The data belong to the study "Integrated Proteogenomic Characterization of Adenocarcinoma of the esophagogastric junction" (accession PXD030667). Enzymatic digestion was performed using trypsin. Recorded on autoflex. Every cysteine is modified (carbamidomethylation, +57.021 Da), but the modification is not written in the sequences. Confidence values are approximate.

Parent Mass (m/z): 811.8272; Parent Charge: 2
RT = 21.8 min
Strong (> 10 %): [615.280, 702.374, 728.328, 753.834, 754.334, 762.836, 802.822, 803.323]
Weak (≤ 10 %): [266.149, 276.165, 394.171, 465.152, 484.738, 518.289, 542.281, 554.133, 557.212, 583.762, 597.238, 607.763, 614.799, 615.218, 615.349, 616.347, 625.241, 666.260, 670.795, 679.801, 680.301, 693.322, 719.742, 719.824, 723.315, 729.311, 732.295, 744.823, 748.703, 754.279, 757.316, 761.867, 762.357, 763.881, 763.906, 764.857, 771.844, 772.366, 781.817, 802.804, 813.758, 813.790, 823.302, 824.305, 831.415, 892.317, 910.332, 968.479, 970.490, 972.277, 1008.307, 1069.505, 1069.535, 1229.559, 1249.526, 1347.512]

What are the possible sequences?
S[Phospho]PECTHESPLETR (firm, 99%)

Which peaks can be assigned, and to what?
y2 at 276.165; y8²⁺ at 484.738; y4 at 518.289; b4 at 554.133; b5-H3PO4 at 557.212; y10²⁺ at 615.280; y5 at 615.349; internal PECTH at 625.241; y11-H2O²⁺ at 670.795; y11²⁺ at 679.801; y11²⁺ iso1 at 680.301; y6 at 702.374; y12-NH3²⁺ at 719.824; y12²⁺ at 728.328; internal PECTHE at 754.279; precursor-H3PO4²⁺ at 762.836; precursor-H2O²⁺ at 802.822; precursor-NH3²⁺ at 803.323; b7-H3PO4 at 823.302; b7-H3PO4 iso1 at 824.305; y7 at 831.415; b8-H3PO4 at 910.332; y8 at 968.479; b8 at 1008.307; y9 at 1069.535; y10 at 1229.559; b11-H3PO4 at 1249.526; b11 at 1347.512